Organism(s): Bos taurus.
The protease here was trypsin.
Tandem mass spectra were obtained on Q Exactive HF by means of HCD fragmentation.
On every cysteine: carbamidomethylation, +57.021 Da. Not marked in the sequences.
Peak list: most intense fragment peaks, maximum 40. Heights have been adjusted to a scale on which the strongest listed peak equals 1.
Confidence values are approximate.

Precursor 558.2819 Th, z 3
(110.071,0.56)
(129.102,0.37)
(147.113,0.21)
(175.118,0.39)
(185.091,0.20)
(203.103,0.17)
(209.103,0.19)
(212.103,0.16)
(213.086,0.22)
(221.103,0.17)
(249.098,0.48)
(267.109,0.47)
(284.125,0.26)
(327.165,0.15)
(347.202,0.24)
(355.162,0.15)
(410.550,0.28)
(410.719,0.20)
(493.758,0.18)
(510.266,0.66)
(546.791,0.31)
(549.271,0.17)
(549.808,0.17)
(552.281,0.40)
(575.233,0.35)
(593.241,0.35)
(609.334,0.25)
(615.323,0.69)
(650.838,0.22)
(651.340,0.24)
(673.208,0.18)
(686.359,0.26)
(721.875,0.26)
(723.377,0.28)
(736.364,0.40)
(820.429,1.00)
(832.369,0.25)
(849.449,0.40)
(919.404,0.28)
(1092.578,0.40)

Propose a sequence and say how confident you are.
ETAAAHGSKPNVYATR, confident, 99%

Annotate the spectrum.
y1 (175.118) | y3 (347.202) | y4 (510.266) | y5 (609.334) | y6 (723.377) | y7 (820.429) | y7^2 (410.719) | y10 (1092.578) | y10^2 (546.791) | y11^2 (615.323) | y12^2 (650.838) | y13^2 (686.359) | y14^2 (721.875) | b2-18 (213.086) | b3-18 (284.125) | b4-18 (355.162) | a2 (203.103) | prec-18^3 (552.281) | AH internal (209.103) | PN internal (212.103) | Imm-H (110.071) | y12^2 isotope (651.340)

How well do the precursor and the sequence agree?
That is an error of -5.4 ppm, since the calculated m/z is 558.2849.

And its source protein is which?
Protein-glutamine gamma-glutamyltransferase K (TGM1, F1MBB7), residues 589 to 604.

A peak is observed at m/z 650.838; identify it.
m/z 650.838 is assigned as y12^2, that is, the last 12 residues (AHGSKPNVYATR), charge 2+.

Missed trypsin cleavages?
None were missed.